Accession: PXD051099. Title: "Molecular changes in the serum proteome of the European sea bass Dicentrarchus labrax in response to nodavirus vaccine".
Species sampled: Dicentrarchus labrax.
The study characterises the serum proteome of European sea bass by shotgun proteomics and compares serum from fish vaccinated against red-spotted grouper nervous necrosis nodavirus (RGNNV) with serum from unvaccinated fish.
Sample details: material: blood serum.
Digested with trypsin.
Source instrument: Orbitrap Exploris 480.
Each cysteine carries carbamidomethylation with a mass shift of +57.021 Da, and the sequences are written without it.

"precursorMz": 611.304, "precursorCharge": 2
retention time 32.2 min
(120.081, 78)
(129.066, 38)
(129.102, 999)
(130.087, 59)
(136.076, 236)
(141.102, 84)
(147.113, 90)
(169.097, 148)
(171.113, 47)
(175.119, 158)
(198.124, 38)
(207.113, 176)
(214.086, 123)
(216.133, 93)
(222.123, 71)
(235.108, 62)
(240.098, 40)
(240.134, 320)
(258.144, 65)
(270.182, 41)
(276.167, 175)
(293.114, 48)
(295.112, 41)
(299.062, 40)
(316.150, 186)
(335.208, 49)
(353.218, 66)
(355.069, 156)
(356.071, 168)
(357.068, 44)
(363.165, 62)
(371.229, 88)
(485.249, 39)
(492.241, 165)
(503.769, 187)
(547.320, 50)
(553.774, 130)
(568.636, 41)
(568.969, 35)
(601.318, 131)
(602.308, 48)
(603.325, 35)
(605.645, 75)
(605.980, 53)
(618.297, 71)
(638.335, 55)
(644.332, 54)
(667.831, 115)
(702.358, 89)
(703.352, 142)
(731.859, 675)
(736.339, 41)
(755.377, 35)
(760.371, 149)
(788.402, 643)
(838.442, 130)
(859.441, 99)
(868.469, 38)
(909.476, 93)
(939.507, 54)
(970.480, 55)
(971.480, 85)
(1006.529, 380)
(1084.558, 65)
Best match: AYQVGNQWQK
Conf.: 0.99
Cleavages seen: 5 of 9; Protein match: Fibronectin (fn1b, A0A8C4NUH6); Species: Dicentrarchus labrax
Interpreted peaks:
- 147.11: y1
- 703.35: y5
- 760.37: y6
- 859.44: y7
- 235.11: b2
- 363.17: b3
- 129.10: y1-H2O
- 130.09: y1-NH3
- 258.14: y2-NH3
- 970.48: y8-NH3
- 207.11: a2
- 136.08: immonium Y